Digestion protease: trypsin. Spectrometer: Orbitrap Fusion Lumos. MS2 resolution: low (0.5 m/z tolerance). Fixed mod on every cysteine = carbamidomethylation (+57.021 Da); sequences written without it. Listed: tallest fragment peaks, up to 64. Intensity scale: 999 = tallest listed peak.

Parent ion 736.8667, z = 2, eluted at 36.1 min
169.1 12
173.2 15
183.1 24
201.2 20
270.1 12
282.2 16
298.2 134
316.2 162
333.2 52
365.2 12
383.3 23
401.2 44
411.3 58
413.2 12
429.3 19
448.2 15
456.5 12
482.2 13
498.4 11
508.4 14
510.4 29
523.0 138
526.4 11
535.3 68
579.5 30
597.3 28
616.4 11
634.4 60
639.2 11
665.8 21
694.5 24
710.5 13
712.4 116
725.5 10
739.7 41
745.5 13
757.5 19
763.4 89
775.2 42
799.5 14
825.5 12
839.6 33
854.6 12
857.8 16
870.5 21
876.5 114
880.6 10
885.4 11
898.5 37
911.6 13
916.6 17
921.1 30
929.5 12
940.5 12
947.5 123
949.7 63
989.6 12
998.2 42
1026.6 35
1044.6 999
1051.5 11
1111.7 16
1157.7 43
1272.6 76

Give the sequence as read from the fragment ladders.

The precursor at m/z 736.8667, charge 2+, has a neutral mass of 1471.719 Da.

Start at 19.018 (water plus a proton) and follow the y series from the C-terminus:
y2 333.2: +314.2 = a gap consistent with K/Q + W
y3 448.2: +115.0 = D
y4 535.3: +87.1 = S
y5 634.4: +99.1 = V
y6 763.4: +129.0 = E
y7 876.5: +113.1 = L/I
y8 947.5: +71.0 = A
y9 1044.6: +97.1 = P
y10 1157.7: +113.1 = L/I
y11 1272.6: +114.9 = D
Subtracting the last y ion from MH+: 200.1 = a gap consistent with A + E, or L/I + S, or T + V

b ions: N-terminus first, starting mass one proton (1.007):
b2 201.2: +200.2 = a gap consistent with A + E, or L/I + S, or T + V
b3 316.2: +115.0 = D
b? 597.3: +281.1 = an unresolved gap
b? 710.5: +113.2 = L/I
b? 839.6: +129.1 = E

Together the steps give <gap 200.2>DLPALEVSD<gap 314.2>, with each open stretch written as its mass. L stands for leucine or isoleucine, which have the same mass.

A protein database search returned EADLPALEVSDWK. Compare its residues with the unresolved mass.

EA weighs 200.080, for the gap of 200.2.
WK weighs 314.174, for the gap of 314.2.
Calculated mass 1471.719 Da; observed 1471.719 Da.

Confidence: 0.99
Fragment ions: 183.1 b2-H2O, 201.2 b2, 298.2 b3-H2O, 316.2 b3, 333.2 y2, 401.2 a4, 411.3 b4-H2O, 448.2 y3, 523.0 y9^2, 535.3 y4, 597.3 b6, 634.4 y5, 710.5 b7, 763.4 y6, 839.6 b8, 876.5 y7, 947.5 y8, 1026.6 y9-H2O, 1044.6 y9, 1157.7 y10, 1272.6 y11